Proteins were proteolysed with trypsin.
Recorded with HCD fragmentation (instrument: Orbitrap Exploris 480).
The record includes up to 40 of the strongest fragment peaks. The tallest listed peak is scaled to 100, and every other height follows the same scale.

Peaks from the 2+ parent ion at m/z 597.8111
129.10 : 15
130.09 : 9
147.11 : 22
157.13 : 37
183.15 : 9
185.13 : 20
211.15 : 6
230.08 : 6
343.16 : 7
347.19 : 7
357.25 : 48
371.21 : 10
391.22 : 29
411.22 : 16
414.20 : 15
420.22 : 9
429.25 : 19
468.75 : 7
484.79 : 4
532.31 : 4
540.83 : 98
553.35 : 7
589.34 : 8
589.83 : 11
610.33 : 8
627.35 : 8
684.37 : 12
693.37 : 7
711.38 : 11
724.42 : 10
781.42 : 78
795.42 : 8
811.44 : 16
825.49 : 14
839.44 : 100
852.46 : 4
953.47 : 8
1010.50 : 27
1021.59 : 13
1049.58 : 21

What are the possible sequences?
ALGGDPGPTPAGGK (secure, 99%)

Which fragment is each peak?
y9+	781.42
a2+	157.13
y9++	391.22
y12+	1010.50
y1+	147.11
b2+	185.13
y5+	429.25
b5+	414.20
y1-H2O+	129.10
y8+	684.37
y1-NH3+	130.09
y7+	627.35
y11+	953.47
internal-LGGD	343.16
internal-GGD	230.08
Likely co-fragmented peptide: DVRPAATQPLK [z=2] - y3+ 357.25, b3+ 371.21, b6+ 610.33, b7+ 711.38, b8+ 839.44, b10+ 1049.58